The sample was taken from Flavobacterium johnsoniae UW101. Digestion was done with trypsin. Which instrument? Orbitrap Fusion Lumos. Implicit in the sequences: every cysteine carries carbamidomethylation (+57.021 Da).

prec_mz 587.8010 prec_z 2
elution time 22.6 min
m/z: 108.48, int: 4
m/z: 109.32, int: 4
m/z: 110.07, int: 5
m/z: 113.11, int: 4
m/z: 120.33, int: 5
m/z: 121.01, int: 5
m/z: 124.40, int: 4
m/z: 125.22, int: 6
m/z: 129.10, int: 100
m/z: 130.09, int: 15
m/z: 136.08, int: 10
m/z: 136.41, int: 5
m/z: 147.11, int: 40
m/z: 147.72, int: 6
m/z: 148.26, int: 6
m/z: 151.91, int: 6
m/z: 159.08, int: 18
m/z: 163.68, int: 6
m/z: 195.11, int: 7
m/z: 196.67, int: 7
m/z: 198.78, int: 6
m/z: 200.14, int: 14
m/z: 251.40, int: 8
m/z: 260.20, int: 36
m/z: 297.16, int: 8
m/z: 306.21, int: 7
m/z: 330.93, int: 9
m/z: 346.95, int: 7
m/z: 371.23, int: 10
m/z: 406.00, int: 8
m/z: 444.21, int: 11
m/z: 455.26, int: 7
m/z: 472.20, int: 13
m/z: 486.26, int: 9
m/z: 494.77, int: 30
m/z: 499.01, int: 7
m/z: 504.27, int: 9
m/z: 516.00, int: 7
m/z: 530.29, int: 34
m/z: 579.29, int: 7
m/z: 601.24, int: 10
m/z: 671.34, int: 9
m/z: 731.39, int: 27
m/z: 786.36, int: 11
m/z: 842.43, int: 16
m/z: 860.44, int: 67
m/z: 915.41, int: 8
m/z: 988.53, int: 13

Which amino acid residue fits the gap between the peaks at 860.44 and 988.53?
The spacing of 128.09 matches lysine (K), whose residue mass is 128.09.

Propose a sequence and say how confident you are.
DAKENLDEIK - 99%

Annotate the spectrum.
147.11 (y1+), 260.20 (y2+), 504.27 (y4+), 731.39 (y6+), 860.44 (y7+), 988.53 (y8+), 494.77 (y8++), 530.29 (y9++), 444.21 (b4+), 671.34 (b6+), 786.36 (b7+), 129.10 (y1-H2O+), 130.09 (y1-NH3+), 371.23 (y3-H2O+), 486.26 (y4-H2O+), 842.43 (y7-H2O+), 297.16 (b3-H2O+), 159.08 (a2+), 579.29 (p-NH3++), 200.14 (AK internal)

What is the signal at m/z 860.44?
Peak at m/z 860.44, assigned y7+: the last 7 residues (ENLDEIK), charge 1+.

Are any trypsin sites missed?
It contains 1, located after K3.